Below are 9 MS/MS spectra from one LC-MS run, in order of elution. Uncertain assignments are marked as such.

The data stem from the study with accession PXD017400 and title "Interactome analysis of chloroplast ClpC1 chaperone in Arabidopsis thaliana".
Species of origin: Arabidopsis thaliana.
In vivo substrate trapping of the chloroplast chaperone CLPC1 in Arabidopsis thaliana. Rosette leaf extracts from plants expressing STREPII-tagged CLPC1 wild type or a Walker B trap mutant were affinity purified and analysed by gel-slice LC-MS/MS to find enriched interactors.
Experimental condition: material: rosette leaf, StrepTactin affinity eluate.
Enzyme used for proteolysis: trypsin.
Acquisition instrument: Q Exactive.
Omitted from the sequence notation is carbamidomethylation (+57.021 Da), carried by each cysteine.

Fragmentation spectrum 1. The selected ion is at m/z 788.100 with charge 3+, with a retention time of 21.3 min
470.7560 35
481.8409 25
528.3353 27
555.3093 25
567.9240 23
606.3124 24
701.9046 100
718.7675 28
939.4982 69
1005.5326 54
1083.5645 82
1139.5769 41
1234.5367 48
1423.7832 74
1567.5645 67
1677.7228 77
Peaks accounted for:
m/z 528.3353: y5
m/z 939.4982: y9
m/z 1083.5645: y11 +GS
m/z 1005.5326: y20 2+
m/z 555.3093: b11 2+
m/z 1423.7832: b15
Likeliest peptide: APALAVTRDLTAVGSPENAPAKGR (confidence 0.60); another sequence or form (confidence 0.40)

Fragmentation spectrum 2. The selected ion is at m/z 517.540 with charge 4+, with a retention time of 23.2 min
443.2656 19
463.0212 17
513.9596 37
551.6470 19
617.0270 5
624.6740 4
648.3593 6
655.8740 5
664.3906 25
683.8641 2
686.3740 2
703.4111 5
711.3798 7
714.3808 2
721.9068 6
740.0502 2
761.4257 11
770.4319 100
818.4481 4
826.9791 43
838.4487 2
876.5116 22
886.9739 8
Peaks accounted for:
m/z 703.4111: y6
m/z 664.3906: y11 2+
m/z 443.2656: y11 3+
m/z 721.9068: y12 2+ +D
m/z 770.4319: y13 2+ +P
m/z 513.9596: y13 3+
m/z 826.9791: y14 2+ +L
m/z 551.6470: y14 3+
m/z 876.5116: y15 2+ +V
m/z 617.0270: y16 3+ +P
m/z 463.0212: y16 4+
m/z 711.3798: b13 2+
m/z 686.3740: y6-NH3
m/z 655.8740: y11-NH3 2+
m/z 761.4257: y13-H2O 2+
Likeliest peptide: MSPVLPDNRLQIGKELTR (confidence 0.90)
Monoisotopic mass: 2066.1306 Da
Share of listed intensity explained: 91%
Bonds covered: 8 of 17
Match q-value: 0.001

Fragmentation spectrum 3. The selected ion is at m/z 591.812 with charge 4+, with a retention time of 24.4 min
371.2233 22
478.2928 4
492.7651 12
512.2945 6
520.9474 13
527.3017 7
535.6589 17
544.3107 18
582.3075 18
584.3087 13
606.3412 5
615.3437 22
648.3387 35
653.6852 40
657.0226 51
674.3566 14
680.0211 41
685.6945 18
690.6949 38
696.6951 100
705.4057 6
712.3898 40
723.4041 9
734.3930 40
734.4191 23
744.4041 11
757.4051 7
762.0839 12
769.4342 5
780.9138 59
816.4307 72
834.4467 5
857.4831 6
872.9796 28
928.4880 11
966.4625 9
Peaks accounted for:
m/z 584.3087: y9 2+
m/z 648.3387: y10 2+ +Q
m/z 712.3898: y11 2+ +K
m/z 780.9138: y12 2+ +H
m/z 520.9474: y12 3+
m/z 816.4307: y13 2+ +A
m/z 872.9796: y14 2+ +I
m/z 615.3437: y15 3+ +V
m/z 653.6852: y16 3+ +D
m/z 696.6951: y17 3+ +E
m/z 734.3930: y18 3+ +L
m/z 966.4625: y7-NH3
Likeliest peptide: YLEDVIAHKQAIPFTRFCR (confidence 0.98)
Monoisotopic mass: 2363.2209 Da
Share of listed intensity explained: 56%
Bonds covered: 10 of 18
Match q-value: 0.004

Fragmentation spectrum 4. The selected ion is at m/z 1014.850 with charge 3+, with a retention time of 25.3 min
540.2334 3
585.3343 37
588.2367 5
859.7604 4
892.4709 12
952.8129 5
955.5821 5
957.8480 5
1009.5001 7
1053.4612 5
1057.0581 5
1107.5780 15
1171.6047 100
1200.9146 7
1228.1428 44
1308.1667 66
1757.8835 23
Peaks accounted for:
m/z 585.3343: y5
m/z 892.4709: y14 2+
m/z 1057.0581: y17 2+ +TLD
m/z 1107.5780: y18 2+ +T
m/z 1171.6047: y20 2+ +GA
m/z 1228.1428: y21 2+ +I
m/z 1308.1667: y22 2+ +C
m/z 588.2367: b5
Likeliest peptide: GELQCIGATTLDEYRKHIEKDPALER (confidence 0.45); GELQCIGATTIDEYRKHIEKDPALER (confidence 0.45)

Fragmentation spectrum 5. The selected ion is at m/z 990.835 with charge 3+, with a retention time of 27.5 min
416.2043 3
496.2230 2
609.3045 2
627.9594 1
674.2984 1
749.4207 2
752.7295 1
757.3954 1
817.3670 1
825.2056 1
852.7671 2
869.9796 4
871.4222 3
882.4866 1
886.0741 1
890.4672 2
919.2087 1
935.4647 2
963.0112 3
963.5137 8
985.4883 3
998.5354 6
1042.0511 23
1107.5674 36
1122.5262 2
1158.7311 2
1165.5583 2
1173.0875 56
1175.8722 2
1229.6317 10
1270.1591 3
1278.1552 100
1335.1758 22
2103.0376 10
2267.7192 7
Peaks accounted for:
m/z 869.9796: y16 2+
m/z 963.0112: y18 2+ +GE
m/z 998.5354: y19 2+ +A
m/z 1042.0511: y20 2+ +S
m/z 1107.5674: y21 2+ +M
m/z 1173.0875: y22 2+ +M
m/z 1229.6317: y23 2+ +I
m/z 1278.1552: y24 2+ +P
m/z 1335.1758: y25 2+ +N
m/z 496.2230: b5-NH3
m/z 609.3045: b6-NH3
Likeliest peptide: MGINPIMMSAGELESGNAGEPAKLIRQR (confidence 0.90)
Monoisotopic mass: 2969.4885 Da
Share of listed intensity explained: 80%
Bonds covered: 9 of 27
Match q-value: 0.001

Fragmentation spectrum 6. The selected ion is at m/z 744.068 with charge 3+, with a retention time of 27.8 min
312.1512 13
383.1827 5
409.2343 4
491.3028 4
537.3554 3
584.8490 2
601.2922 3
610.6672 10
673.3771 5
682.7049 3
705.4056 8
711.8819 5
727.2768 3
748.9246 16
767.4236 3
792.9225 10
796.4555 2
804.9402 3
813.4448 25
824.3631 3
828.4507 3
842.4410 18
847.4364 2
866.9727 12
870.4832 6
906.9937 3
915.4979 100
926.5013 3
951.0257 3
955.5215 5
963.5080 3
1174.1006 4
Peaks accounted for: no ion series assigned
Likeliest peptide: unidentified

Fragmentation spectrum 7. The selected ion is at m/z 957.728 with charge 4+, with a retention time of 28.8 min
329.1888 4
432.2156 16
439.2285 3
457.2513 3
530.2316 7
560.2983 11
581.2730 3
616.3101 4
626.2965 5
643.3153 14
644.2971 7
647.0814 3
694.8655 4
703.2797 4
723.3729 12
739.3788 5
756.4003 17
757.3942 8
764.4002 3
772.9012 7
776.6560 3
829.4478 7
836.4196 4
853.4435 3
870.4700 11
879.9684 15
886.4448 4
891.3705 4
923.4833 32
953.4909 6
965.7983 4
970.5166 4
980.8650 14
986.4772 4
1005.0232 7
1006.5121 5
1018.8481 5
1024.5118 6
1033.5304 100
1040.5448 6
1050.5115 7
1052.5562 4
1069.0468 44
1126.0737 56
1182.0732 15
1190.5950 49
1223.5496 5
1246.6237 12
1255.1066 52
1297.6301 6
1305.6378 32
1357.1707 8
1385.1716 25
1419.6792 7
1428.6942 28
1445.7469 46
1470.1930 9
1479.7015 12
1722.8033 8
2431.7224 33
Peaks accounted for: no ion series assigned
Likeliest peptide: none found

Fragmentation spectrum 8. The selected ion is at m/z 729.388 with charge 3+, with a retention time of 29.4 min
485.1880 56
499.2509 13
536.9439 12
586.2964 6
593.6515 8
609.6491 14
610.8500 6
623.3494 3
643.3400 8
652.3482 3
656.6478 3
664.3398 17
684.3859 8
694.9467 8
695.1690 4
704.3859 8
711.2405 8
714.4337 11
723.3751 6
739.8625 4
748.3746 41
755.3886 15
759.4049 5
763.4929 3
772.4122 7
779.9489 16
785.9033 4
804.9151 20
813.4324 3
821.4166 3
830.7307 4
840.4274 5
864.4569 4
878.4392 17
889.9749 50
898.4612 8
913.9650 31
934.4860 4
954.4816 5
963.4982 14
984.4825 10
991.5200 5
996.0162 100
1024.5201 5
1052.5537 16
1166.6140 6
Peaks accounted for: no ion series assigned
Likeliest peptide: no reliable match

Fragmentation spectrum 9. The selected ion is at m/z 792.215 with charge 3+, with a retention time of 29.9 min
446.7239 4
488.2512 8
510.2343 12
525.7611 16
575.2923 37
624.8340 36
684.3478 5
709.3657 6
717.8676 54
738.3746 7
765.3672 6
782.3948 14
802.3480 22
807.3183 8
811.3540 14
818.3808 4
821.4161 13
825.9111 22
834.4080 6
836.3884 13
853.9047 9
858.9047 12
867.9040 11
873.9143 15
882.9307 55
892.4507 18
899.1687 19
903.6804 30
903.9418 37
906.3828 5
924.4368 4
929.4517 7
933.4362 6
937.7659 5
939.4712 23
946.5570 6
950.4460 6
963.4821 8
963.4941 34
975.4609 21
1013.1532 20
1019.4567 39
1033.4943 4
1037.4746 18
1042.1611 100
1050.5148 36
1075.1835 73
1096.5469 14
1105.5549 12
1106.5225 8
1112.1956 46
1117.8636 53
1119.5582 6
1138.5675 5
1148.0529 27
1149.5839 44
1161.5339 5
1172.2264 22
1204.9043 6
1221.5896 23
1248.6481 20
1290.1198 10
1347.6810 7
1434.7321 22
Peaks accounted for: no ion series assigned
Likeliest peptide: no peptide assigned